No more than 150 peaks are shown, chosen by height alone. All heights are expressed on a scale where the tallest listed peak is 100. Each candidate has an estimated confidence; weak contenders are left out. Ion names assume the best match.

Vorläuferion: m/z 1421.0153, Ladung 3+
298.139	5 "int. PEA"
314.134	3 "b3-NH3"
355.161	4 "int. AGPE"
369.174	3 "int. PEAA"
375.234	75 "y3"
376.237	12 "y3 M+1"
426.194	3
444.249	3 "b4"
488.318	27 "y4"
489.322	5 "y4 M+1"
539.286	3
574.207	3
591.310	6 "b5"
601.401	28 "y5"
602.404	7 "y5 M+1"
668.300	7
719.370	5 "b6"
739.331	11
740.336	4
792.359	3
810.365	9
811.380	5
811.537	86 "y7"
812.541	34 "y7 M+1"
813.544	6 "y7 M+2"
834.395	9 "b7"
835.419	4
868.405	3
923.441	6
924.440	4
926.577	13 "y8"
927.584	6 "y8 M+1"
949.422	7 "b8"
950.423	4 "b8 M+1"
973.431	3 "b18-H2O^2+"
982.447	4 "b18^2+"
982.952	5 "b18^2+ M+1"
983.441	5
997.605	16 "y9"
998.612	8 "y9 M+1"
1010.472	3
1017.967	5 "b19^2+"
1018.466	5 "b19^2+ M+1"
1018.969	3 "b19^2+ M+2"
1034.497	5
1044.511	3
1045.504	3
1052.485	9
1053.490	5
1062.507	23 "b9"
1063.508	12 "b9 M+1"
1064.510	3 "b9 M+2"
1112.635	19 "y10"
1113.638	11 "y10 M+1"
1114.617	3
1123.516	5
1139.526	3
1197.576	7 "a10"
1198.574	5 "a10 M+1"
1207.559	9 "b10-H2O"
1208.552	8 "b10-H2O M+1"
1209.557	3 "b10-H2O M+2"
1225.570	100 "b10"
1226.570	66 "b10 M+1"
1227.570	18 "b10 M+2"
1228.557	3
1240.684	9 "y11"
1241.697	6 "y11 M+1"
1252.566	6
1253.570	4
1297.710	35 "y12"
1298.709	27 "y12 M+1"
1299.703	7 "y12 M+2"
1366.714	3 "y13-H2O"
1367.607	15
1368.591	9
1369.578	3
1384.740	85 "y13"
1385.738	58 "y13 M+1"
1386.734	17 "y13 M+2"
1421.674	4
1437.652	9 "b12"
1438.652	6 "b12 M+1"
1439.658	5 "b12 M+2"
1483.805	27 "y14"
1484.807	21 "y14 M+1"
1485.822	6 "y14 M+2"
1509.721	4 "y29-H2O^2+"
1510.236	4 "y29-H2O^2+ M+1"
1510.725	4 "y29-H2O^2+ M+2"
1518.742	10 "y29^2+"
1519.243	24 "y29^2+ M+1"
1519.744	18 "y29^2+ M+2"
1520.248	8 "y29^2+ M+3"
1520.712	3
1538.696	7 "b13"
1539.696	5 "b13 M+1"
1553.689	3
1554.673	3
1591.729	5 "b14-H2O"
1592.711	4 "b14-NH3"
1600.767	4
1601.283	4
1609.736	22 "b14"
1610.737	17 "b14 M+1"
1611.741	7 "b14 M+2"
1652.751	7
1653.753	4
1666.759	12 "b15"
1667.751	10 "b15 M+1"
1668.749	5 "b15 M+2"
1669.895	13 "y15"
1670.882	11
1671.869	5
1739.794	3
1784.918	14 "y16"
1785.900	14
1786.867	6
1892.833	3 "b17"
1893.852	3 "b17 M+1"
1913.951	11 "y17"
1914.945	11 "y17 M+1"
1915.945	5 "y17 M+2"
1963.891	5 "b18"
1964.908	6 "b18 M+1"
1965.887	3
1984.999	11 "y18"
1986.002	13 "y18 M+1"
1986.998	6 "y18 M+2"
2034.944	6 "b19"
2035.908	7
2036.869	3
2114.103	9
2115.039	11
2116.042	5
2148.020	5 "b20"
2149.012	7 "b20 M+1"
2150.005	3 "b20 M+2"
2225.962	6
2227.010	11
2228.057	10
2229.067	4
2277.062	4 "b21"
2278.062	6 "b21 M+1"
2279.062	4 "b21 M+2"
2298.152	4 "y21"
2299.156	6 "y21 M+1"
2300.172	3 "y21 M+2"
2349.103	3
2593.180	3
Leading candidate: KSDLFQDDLYPDTAGPEAALEAEDWVSGQDADPILISLR (prob. 0.99)
PTMs: none; Theoretical neutral mass: 4260.0386 Da; Mass error: -3.4 ppm; Cleavages seen: 30 of 38; Species: Cricetulus griseus; Neutral mass: 4260.024 Da; Stretches of unproven order: K1-L4, P11-D12, P16-E17, P33-I34, S37-R39

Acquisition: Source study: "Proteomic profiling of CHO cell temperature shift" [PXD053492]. Organism(s): Cricetulus griseus. Sample details: strain: CHO-K1 (monoclonal antibody producing); material: cells; medium: SFM-II; treatment: temperature shift to 31 °C. The protease used was trypsin. These are HCD spectra acquired on Orbitrap Eclipse.